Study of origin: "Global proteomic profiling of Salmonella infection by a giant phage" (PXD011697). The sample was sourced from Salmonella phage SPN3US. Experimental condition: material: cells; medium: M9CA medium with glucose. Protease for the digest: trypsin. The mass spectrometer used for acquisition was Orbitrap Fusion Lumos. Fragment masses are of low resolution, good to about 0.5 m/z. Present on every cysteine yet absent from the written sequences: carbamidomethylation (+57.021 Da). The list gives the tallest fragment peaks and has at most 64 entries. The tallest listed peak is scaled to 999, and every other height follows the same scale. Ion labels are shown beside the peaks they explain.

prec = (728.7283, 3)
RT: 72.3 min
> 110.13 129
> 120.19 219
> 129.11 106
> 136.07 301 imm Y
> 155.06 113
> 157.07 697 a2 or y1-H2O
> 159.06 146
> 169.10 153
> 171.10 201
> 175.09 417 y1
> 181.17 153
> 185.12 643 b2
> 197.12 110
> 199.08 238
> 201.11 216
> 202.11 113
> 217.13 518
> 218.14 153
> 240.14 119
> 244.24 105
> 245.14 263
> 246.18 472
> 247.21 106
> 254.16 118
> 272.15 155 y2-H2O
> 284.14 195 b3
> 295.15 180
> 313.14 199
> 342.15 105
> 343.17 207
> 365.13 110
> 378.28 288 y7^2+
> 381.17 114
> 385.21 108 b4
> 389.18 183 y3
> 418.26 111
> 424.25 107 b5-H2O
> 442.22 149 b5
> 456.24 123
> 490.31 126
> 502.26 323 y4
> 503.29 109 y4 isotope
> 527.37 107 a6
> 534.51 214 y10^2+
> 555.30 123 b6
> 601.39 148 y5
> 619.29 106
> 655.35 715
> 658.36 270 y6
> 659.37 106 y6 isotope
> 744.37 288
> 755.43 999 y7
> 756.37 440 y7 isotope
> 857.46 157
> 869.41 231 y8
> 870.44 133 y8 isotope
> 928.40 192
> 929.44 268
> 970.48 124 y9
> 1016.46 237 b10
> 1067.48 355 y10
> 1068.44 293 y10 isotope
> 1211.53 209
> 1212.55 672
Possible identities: {"AIVTGLYNSPTPTNPGVLVDR": "99%"}
Bond coverage: 15 of 20
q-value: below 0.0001
Protein: DNA-directed RNA polymerase (SPN3US_0034, G5DEC7)
Position in protein: 692-712
Species: Salmonella phage
Neutral mass: 2183.163 Da